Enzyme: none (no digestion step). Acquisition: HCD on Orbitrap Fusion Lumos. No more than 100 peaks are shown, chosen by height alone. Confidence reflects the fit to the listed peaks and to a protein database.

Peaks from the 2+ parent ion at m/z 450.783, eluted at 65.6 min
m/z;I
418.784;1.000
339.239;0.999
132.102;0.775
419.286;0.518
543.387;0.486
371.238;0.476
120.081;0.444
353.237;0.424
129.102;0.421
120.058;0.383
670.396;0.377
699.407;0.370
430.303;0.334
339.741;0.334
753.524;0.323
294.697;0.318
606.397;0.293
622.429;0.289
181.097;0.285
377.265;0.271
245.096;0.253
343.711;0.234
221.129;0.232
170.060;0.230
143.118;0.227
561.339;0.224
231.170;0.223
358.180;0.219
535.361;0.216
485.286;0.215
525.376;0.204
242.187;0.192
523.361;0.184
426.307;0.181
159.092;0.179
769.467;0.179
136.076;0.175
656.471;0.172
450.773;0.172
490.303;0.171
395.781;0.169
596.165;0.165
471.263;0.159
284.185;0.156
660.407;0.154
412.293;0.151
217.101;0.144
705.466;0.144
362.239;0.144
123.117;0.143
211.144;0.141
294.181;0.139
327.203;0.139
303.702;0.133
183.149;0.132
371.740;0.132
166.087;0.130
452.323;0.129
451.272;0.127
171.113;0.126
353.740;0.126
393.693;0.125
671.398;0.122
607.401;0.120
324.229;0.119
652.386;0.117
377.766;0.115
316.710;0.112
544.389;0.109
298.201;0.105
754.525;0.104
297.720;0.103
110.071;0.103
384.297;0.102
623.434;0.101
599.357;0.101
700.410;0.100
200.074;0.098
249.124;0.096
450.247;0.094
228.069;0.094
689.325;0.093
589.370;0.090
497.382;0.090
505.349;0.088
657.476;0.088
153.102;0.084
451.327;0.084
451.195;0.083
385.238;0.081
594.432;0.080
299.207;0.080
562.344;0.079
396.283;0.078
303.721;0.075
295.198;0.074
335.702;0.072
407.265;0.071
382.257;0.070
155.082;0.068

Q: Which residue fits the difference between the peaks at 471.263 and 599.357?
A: Here the gap is 128.094, a match for lysine (K) with its residue mass of 128.095.

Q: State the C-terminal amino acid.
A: Leucine or isoleucine, i.e. L/I.

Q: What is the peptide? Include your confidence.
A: M(+15.99)PLLKAVL
Confidence: 90%
Other candidates: M(+15.99)PILKAVL (10%)
I/L variants: identical fragment masses.

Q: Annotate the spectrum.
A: 418.784 parent-CH4SO^2, 132.102 y1, 419.286 parent-CH4SO^2 13C, 543.387 y5, 670.396 b6, 430.303 y4, 753.524 y7, 606.397 b6-CH4SO, 622.429 internal-PLLKAV, 181.097 b2-CH4SO, 377.265 y7^2, 245.096 b2, 231.170 y2, 358.180 b3, 535.361 b5-CH4SO, 523.361 internal-PLLKA, 426.307 internal-LLKA, 769.467 b7, 656.471 y6, 471.263 b4, 412.293 y4-H2O, 217.101 a2, 705.466 b7-CH4SO, 294.181 b3-CH4SO, 452.323 internal-PLLK, 671.398 b6 13C, 607.401 b6-CH4SO 13C, 324.229 internal-PLL, 652.386 b6-H2O, 377.766 y7^2 13C, 544.389 y5 13C, 754.525 y7 13C, 623.434 internal-PLLKAV 13C, 599.357 b5, 657.476 y6 13C, 385.238 b7^2, 299.207 internal-KAV, 335.702 b6^2, 407.265 b4-CH4SO

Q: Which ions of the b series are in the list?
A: b2, b3, b4, b5, b6 and b7.

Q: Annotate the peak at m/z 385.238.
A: The identity of the m/z 385.238 peak is b7^2: the first 7 residues (MPLLKAV), charge 2+.